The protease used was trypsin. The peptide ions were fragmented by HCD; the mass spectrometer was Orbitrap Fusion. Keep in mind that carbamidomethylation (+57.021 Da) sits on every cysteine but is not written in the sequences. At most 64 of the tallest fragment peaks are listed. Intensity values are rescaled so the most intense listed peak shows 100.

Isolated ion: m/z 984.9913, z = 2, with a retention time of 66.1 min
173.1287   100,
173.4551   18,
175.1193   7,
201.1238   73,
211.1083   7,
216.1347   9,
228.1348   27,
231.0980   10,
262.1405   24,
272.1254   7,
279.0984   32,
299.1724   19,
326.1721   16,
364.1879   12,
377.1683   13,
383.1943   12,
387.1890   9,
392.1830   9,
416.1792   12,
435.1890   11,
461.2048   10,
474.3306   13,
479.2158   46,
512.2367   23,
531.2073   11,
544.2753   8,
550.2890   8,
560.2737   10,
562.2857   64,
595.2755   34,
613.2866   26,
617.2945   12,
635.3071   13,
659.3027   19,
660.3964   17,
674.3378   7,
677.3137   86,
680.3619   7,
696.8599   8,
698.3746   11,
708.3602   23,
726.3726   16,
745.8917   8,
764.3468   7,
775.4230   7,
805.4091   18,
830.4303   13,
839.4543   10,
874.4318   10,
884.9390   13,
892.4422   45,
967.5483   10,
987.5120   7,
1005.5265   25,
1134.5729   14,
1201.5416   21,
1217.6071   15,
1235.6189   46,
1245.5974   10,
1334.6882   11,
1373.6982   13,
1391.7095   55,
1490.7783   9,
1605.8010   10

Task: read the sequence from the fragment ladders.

The 2+ precursor ion, m/z 984.9913, has neutral mass 1967.968 Da.

y ions: C-terminus first, starting mass water plus a proton (19.018):
y2 262.1405: +243.1227 = a gap, perhaps D + K, or R + S
y3 377.1683: +115.0278 = D
y5 562.2857: +185.1174 = a gap, perhaps G + K
y6 677.3137: +115.0280 = tentatively D
y7 805.4091: +128.0954 = K
y8 892.4422: +87.0331 = S
y9 1005.5265: +113.0843 = L/I
y10 1134.5729: +129.0464 = E
y11 1235.6189: +101.0460 = T
y12 1334.6882: +99.0693 = V
y13 1391.7095: +57.0213 = G
y14 1490.7783: +99.0688 = V
y15 1605.8010: +115.0227 = D
What remains between the final y ion and the whole peptide (MH+)? 363.17 = a gap, not read here

From a start of one proton (1.007), the b ions read from the N-terminal end:
b2 201.1238: +200.1165 = a gap, perhaps L/I + S, or T + V
b3 364.1879: +163.0641 = Y
b4 479.2158: +115.0279 = D
b(n) 635.3071: +156.0913 = a gap, perhaps R, or G + V

Combined: (200.1165 Da)YDVGVTELSK(115.0280 Da)(185.1174 Da)D(243.1227 Da). These steps give only the mass of each gap. L stands for leucine or isoleucine, which have the same mass.

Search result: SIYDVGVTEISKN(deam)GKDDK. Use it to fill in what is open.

- SI: calculated 200.116, observed 200.1165
- N(deam): calculated 115.027, observed 115.0280
- GK: calculated 185.116, observed 185.1174
- DK: calculated 243.122, observed 243.1227
Total: 1967.969 Da calculated, 1967.968 Da from the precursor.

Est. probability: 0.99
Peak identities: 173.1287 is a2; 201.1238 is b2; 216.1347 is int SK; 231.0980 is int TE; 262.1405 is y2; 272.1254 is int DVG; 279.0984 is int YD; 364.1879 is b3; 377.1683 is y3; 387.1890 is int GVTE; 392.1830 is int IYD; 416.1792 is int N(deam)GKD; 435.1890 is int YDVG; 461.2048 is b4-H2O; 479.2158 is b4; 544.2753 is y5-H2O; 560.2737 is b5-H2O; 562.2857 is y5; 617.2945 is b6-H2O; 635.3071 is b6; 659.3027 is y6-H2O; 677.3137 is y6; 745.8917 is y14²⁺; 805.4091 is y7; 874.4318 is y8-H2O; 884.9390 is y16²⁺; 892.4422 is y8; 987.5120 is y9-H2O; 1005.5265 is y9; 1134.5729 is y10; 1217.6071 is y11-H2O; 1235.6189 is y11; 1334.6882 is y12; 1373.6982 is y13-H2O; 1391.7095 is y13; 1490.7783 is y14; 1605.8010 is y15